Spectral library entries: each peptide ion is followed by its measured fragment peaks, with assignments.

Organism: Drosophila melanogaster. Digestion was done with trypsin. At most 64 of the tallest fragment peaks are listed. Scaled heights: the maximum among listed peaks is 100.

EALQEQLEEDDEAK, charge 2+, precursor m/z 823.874
* [129.103,14.8] [y1-H2O]
* [130.086,8.3] [y1-NH3]
* [131.118,17.7]
* [147.113,16.1] [y1]
* [155.082,11.4]
* [173.093,42.5] [a2]
* [183.077,25.0] [b2-H2O]
* [185.129,6.3] [int(AL)]
* [201.088,96.2] [b2]
* [218.151,30.9] [y2]
* [225.125,11.8] [int(LE-H2O)]
* [230.115,6.8] [int(QE-CO)]
* [240.099,19.6] [int(QE-H2O)]
* [241.083,24.8]
* [242.151,63.7] [int(LQ)]
* [243.135,7.8] [int(LE)]
* [245.078,6.8] [int(ED)]
* [258.110,42.8] [int(QE)]
* [268.167,17.3]
* [296.162,39.5] [b3-H2O]
* [313.189,21.4] [int(ALQ)]
* [314.173,19.9] [b3]
* [329.184,20.3] [y3-H2O]
* [331.200,11.2]
* [347.194,22.5] [y3]
* [351.133,6.4]
* [353.184,11.2] [int(LQE-H2O)]
* [354.169,14.4]
* [360.105,11.3] [int(EDD)]
* [368.159,7.8] [int(QEQ-H2O)]
* [369.142,41.5]
* [371.195,22.3] [int(LQE)]
* [386.168,13.3] [int(QEQ)]
* [424.221,14.4] [b4-H2O]
* [437.208,8.1]
* [442.233,10.6] [b4]
* [462.222,38.0] [y4]
* [471.139,14.0]
* [482.227,21.5]
* [489.148,10.9] [int(EEDD)]
* [499.256,6.5] [int(LQEQ)]
* [553.264,19.5] [b5-H2O]
* [571.276,11.5] [b5]
* [577.249,43.6] [y5]
* [611.270,8.3]
* [618.193,8.5]
* [658.290,19.0] [y11-H2O²⁺]
* [688.284,13.2] [y6-H2O]
* [706.293,68.0] [y6]
* [817.324,24.5] [y7-H2O]
* [835.334,92.3] [y7]
* [930.395,6.6]
* [948.418,96.1] [y8]
* [1058.470,18.4] [y9-H2O]
* [1059.451,62.4] [y9-NH3]
* [1076.476,45.2] [y9]
* [1170.483,12.5]
* [1187.508,33.4] [y10-H2O]
* [1205.518,100.0] [y10]
* [1298.542,7.0]
* [1299.537,7.8]
* [1316.553,49.9] [y11-NH3]
* [1333.577,25.8] [y11]
* [1446.661,8.5] [y12]
Confidence: 99%